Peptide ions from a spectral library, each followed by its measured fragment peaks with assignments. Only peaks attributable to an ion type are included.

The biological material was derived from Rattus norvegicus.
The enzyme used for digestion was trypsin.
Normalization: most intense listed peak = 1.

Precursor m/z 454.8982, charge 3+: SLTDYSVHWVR
(110.071, 0.413) "immonium H"
(112.087, 0.037) "immonium R-NH3"
(136.075, 0.437) "immonium Y"
(158.092, 0.067) "y1-NH3+"
(159.091, 0.055) "immonium W"
(173.128, 1.000) "a2+"
(175.119, 0.243) "y1+"
(189.087, 0.064) "TD-CO internal"
(201.123, 0.106) "b2+"
(209.139, 0.036) "VH-CO internal"
(217.081, 0.105) "TD internal"
(237.134, 0.047) "VH internal"
(251.102, 0.111) "YS internal"
(274.186, 0.074) "y2+"
(299.166, 0.105) "y4++"
(324.145, 0.035) "HW internal"
(460.265, 0.170) "y3+"
(473.746, 0.042) "y7++"
(597.324, 0.197) "y4+"
(696.394, 0.069) "y5+"
(783.424, 0.127) "y6+"
(946.484, 0.064) "y7+"
Reliability: 0.99

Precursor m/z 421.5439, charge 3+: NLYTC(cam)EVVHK
(102.055, 0.097) "immonium E"
(110.071, 0.542) "immonium H"
(129.102, 0.171) "y1-H2O+"
(130.086, 0.125) "y1-NH3+"
(133.043, 0.113) "immonium C(cam)"
(136.075, 1.000) "immonium Y"
(147.113, 0.130) "y1+"
(200.139, 0.522) "a2+"
(211.107, 0.054) "b2-NH3+"
(228.134, 0.079) "b2+"
(266.160, 0.270) "y2-H2O+"
(284.171, 0.410) "y2+"
(383.240, 0.172) "y3+"
(386.194, 0.083) "y6++"
(389.148, 0.083) "C(cam)EV internal"
(391.128, 0.063) "TC(cam)E internal"
(436.718, 0.079) "y7++"
(465.245, 0.047) "EVVH internal"
(482.308, 0.092) "y4+"
(490.193, 0.050) "TC(cam)EV internal"
(611.349, 0.130) "y5+"
(771.379, 0.138) "y6+"
(872.425, 0.086) "y7+"
Reliability: 0.99